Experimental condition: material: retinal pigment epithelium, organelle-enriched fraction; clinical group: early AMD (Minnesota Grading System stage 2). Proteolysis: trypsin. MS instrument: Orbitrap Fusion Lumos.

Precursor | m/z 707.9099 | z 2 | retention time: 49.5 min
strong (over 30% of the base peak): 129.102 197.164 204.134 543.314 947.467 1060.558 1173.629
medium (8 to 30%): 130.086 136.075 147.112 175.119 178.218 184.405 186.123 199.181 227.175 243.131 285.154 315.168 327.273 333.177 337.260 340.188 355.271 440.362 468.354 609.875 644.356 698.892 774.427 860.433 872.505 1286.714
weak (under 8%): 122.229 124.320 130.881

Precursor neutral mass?
The value is 1413.805 Da, the product of (m/z − 1.00728) and 2.

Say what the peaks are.
147.112: y1; 204.134: y2; 333.177: y3; 543.314: y5; 644.356: y6; 860.433: y8; 947.467: y9; 1060.558: y10; 1173.629: y11; 1286.714: y12; 355.271: b3; 468.354: b4; 872.505: b8; 129.102: y1-H2O; 130.086: y1-NH3; 186.123: y2-H2O; 315.168: y3-H2O; 337.260: b3-H2O; 327.273: a3; 440.362: a4; 199.181: int LL-CO; 227.175: int LL; 243.131: int IE; 340.188: int PIE

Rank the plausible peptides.
KLLLSSETPIEGK
Confidence: 99%
Could also be: none

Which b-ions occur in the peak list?
b3, b4 and b8.

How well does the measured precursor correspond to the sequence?
The theoretical value, m/z 707.9112, yields a relative error of -1.9 ppm.

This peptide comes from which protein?
Adipocyte plasma membrane-associated protein (APMAP, Q9HDC9), residues 183 to 195.